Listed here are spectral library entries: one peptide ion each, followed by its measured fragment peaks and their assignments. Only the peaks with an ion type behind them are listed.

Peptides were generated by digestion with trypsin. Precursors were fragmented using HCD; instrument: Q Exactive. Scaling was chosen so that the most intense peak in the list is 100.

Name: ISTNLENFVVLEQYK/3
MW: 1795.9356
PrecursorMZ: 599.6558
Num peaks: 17
101.072 16 imm(Q)
102.056 23 imm(E)
120.081 100 imm(F)
129.103 30 y1-H2O
130.087 15 y1-NH3
136.076 32 imm(Y)
147.113 32 y1
173.129 20 a2
201.124 19 b2
310.176 8 y2
371.194 9 int(LEQ)
567.279 12 y4
680.364 24 y5
779.435 36 y6
878.495 9 y7
901.441 9 b8-H2O
919.449 8 b8
Confidence: 0.90

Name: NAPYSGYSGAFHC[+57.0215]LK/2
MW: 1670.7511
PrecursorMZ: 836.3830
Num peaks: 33
110.072 11 imm(H)
129.102 4 y1-H2O
130.087 3 y1-NH3
136.076 13 imm(Y)
147.113 10 y1
158.093 37 a2
186.088 20 b2
233.128 55 int(PY-CO)
261.124 28 int(PY)
283.140 23 b3
330.147 5 int(PYS-H2O)
348.156 23 int(PYS)
420.228 17 y3
557.288 16 y4
568.240 7 int(PYSGY)
570.263 2 y10++
613.787 13 y11++
695.318 13 y12++
704.356 12 y5
734.840 18 y13-H2O++
743.843 100 y13++
775.400 2 y6
779.360 4 y14++
779.857 4 y14++ 13C
832.419 19 y7
919.449 34 y8
1082.513 17 y9
1139.529 38 y10
1209.548 3 y11-NH3
1226.566 62 y11
1389.628 19 y12
1486.673 22 y13
1487.685 23 y13 13C
Confidence: 0.99